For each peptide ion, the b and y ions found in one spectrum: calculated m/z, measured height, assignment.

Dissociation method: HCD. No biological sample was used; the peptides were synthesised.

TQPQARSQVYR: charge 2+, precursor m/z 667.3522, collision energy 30
175.119 91 y1
230.114 84 b2
338.182 5 y2
552.799 100 y9(2+)
565.309 7 y4
616.828 25 y10(2+)
652.341 30 y5
682.363 16 b6
996.522 20 b9
1104.591 23 y9
1159.585 58 b10

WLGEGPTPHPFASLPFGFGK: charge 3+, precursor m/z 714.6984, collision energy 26
147.113 1 y1
204.134 2 y2
300.171 20 b2
326.676 1 y6(2+)
351.203 1 y3
357.192 3 b3
408.224 1 y4
486.235 3 b4
488.238 1 b9(2+)
543.256 1 b5
555.293 1 y5
584.313 5 y11(2+)
610.298 1 b11(2+)
645.817 1 b12(2+)
652.345 6 y6
652.843 1 y12(2+)
689.333 1 b13(2+)
701.369 5 y13(2+)
741.357 1 b7
751.893 1 y14(2+)
765.429 1 y7
800.420 9 y15(2+)
828.930 27 y16(2+)
852.461 1 y8
893.452 8 y17(2+)
896.446 1 b17(2+)
921.962 100 y18(2+)
923.499 2 y9
969.981 1 b18(2+)
975.468 2 b9
978.504 15 y19(2+)
998.491 1 b19(2+)
1070.567 1 y10
1167.620 5 y11
1304.679 1 y12
1401.731 1 y13

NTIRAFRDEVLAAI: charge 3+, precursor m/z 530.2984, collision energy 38
132.102 53 y1
203.139 19 y2
216.098 4 b2
274.176 2 y3
329.182 1 b3
430.248 3 b7(2+)
485.283 2 b4
487.762 21 b8(2+)
552.283 54 b9(2+)
556.320 1 b5
601.817 45 b10(2+)
658.359 85 b11(2+)
693.878 100 b12(2+)
729.397 24 b13(2+)
730.398 4 y7

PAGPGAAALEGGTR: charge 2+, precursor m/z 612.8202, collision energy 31
169.097 64 b2
175.119 11 y1
226.119 90 b3
323.171 7 b4
333.188 4 y3
380.193 16 b5
390.210 38 y4
451.230 39 b6
500.265 91 y11(2+)
519.252 32 y5
522.267 14 b7
528.775 75 y12(2+)
564.294 13 y13(2+)
593.304 11 b8
632.336 42 y6
703.373 78 y7
706.388 4 b9
774.410 100 y8
845.448 25 y9
902.469 37 y10
999.522 58 y11
1056.543 83 y12
1127.580 33 y13

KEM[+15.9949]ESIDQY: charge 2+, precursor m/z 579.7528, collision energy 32
182.081 100 y1
258.145 7 b2
267.615 1 b4(2+)
310.140 13 y2
311.131 8 b5(2+)
367.673 1 b6(2+)
405.180 17 b3
425.187 8 b7(2+)
534.223 26 b4
621.255 59 b5
734.339 67 b6
849.366 80 b7
977.424 17 b8

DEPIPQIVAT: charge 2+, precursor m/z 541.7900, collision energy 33
120.066 83 y1
191.103 76 y2
245.077 100 b2
290.171 6 y3
342.130 74 b3
403.255 3 y4
455.214 27 b4
552.266 3 b5
628.366 32 y6
680.325 34 b6
793.409 35 b7
838.503 4 y8
892.477 6 b8
963.515 2 b9